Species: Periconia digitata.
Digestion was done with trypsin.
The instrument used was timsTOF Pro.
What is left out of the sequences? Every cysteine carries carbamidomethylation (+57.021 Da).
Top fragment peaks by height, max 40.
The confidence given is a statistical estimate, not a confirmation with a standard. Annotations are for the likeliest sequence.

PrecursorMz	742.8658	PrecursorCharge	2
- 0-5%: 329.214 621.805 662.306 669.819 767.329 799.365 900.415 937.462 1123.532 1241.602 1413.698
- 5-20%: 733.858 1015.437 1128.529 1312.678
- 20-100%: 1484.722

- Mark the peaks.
  662.306 y6, 799.365 y7 +H, 900.415 y8 +T, 1015.437 y9 +D, 1128.529 y10 +L, 1241.602 y11 +L, 1413.698 y13 +TA, 937.462 b9, 1123.532 b11 +AD, 669.819 b13^2 +NT, 733.858 precursor-H2O^2, 1484.722 precursor

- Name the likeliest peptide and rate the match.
  ATALLDTHNADNTK, probability 0.99

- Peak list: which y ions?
  y6, y7, y8, y9, y10, y11 and y13.

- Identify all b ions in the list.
  b9, b11 and b13.

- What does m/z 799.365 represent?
  The peak at m/z 799.365 comes from y7, that is, the last 7 residues (HNADNTK), charge 1+.

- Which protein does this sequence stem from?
  Signal recognition particle subunit SRP72 (PDIGIT_LOCUS10462, A0A9W4UJY0), residues 468 to 481.